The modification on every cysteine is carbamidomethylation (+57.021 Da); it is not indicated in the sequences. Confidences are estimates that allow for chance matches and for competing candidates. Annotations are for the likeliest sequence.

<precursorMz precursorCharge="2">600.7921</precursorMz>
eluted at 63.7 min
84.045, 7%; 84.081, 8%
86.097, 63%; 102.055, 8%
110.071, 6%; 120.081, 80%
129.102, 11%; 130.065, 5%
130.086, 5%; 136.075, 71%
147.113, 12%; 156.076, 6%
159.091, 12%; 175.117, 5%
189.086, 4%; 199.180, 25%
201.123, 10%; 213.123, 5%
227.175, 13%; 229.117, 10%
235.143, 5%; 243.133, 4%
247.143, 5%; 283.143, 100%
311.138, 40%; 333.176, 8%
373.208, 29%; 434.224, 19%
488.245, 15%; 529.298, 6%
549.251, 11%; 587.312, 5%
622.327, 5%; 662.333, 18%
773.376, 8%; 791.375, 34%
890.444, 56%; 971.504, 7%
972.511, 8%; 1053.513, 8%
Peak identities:
* 147.113 = y1+
* 333.176 = y3+
* 434.224 = y4+
* 549.251 = y5+
* 662.333 = y6+
* 791.375 = y7+
* 890.444 = y8+
* 1053.513 = y9+
* 311.138 = b2+
* 129.102 = y1-H2O+
* 130.086 = y1-NH3+
* 283.143 = a2+
* 201.123 = internal VE-CO
* 229.117 = internal VE
* 243.133 = internal EL
* 84.045 = immonium E-H2O
* 84.081 = immonium K-NH3
* 86.097 = immonium L/I
* 102.055 = immonium E
* 120.081 = immonium F
* 136.075 = immonium Y
ID: FYVELDTGEK - almost certain, 99%
Formula: C55H81N11O19 | Theoretical neutral mass: 1199.5710 Da | Protein match: CWF19-like protein 1 (CWF19L1, Q69YN2) | Precursor neutral mass: 1199.570 Da | Order not fixed by the main ion series: G8-E9

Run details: Organism(s): Homo sapiens. Recorded for this sample: strain: K562; treatment: none (nuclear proteome); extract: nuclear extract, FASP digest; method: label-free, SAX fractionation; fraction: SAX pH 3. Fragmented using HCD.